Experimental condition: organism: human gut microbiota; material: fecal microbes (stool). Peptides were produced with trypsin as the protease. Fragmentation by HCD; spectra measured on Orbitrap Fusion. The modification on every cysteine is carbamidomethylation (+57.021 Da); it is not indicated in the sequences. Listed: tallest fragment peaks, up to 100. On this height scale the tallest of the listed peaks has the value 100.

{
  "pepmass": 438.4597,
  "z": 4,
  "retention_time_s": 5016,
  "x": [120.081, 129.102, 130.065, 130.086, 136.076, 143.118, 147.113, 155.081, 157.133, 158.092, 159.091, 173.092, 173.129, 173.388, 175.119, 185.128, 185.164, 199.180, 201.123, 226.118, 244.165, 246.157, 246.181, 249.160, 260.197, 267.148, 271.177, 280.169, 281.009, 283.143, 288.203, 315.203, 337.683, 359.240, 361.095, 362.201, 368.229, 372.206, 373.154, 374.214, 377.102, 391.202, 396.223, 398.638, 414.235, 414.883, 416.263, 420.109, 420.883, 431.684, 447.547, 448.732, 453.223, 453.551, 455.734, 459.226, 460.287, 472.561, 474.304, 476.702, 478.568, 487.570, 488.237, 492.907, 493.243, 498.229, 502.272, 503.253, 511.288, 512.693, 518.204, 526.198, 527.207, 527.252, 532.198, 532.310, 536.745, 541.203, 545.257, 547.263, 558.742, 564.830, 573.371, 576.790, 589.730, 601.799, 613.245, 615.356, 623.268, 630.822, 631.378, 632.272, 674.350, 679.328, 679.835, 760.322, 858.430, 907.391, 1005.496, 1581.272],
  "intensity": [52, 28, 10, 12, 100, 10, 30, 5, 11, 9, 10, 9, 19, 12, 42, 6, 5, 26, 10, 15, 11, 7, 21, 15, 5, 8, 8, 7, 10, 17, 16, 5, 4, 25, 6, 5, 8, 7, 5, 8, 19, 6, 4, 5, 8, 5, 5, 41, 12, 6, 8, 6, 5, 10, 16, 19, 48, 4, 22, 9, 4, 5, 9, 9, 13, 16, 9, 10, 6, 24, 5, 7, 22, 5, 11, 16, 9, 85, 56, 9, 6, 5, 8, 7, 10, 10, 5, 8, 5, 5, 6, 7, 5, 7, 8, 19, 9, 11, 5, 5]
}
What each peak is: immonium F (120.081), y1-NH3 (158.092), y1 (175.119), y2-NH3 (271.177), y2 (288.203), y3 (359.240), y4 (460.287), b9(2+) (512.693), b10-H2O(2+) (532.198), b10(2+) (541.203), y5 (573.371), b11(2+) (589.730)
Peptide call: FSHSGNQLDGPITALR and a calcium ion in place of two protons (+37.947 Da), position not fixed by the fragments
Estimated confidence: 40%
Precursor neutral mass: 1749.810 Da